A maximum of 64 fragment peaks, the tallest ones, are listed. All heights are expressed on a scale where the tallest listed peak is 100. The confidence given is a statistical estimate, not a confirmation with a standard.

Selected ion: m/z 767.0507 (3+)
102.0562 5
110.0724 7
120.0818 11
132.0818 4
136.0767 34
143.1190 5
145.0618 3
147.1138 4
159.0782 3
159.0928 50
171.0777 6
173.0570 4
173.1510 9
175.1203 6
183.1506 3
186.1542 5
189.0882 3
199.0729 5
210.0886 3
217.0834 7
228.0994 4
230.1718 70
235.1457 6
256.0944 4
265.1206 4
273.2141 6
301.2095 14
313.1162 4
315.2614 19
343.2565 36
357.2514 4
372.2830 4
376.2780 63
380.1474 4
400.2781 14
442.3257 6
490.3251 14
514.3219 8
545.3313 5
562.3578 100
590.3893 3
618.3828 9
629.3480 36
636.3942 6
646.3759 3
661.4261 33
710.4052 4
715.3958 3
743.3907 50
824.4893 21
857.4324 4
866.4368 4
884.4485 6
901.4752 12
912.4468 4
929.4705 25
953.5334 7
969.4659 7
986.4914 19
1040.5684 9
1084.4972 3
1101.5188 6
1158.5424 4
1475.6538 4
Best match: (+229.16)-AVNDNWGN(+0.98)GTSEYVWK(+229.16)
Probability: 99%
Mods: a TMT 6/10/11-plex tag on the N-terminus, deamidation on N8 and a TMT 6/10/11-plex tag on K16; Chemical formula: C98[13C]8H153N23[15N]2O32; Theoretical neutral mass: 2298.1323 Da; Precursor mass error: -0.9 ppm; Matched intensity: 77%; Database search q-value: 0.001; Measured neutral mass: 2298.130 Da; Residues whose order the peaks leave open: none
Fragment annotation: {"y1": 376.2780, "y2": 562.3578, "y3": 661.4261, "y4": 824.4893, "y5": 953.5334, "y6": 1040.5684, "b1": 301.2095, "b2": 400.2781, "b3": 514.3219, "b4": 629.3480, "b5": 743.3907, "b6": 929.4705, "b7": 986.4914, "b8": 1101.5188, "b9": 1158.5424, "b12": 1475.6538, "y2-NH3": 545.3313, "b6-NH3": 912.4468, "b7-NH3": 969.4659, "b8-NH3": 1084.4972, "a1": 273.2141, "a2": 372.2830, "a5": 715.3958, "a6": 901.4752, "internal GN(+0.98)-CO": 145.0618, "internal GT": 159.0782, "internal TS-H2O": 171.0777, "internal GN(+0.98)": 173.0570, "internal TS": 189.0882, "internal SE-H2O": 199.0729, "internal SE": 217.0834, "internal SEY": 380.1474, "imm E": 102.0562, "imm Y": 136.0767, "imm W": 159.0928, "whole tag": 230.1718}

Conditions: The sample was prepared from Cupriavidus necator H16. Conditions of this sample: strain: H16; material: cells. Digested with trypsin. Mass spectrometer used: Q Exactive. Multiply charged fragments may be listed at their singly charged m/z, since the data were charge-deconvoluted.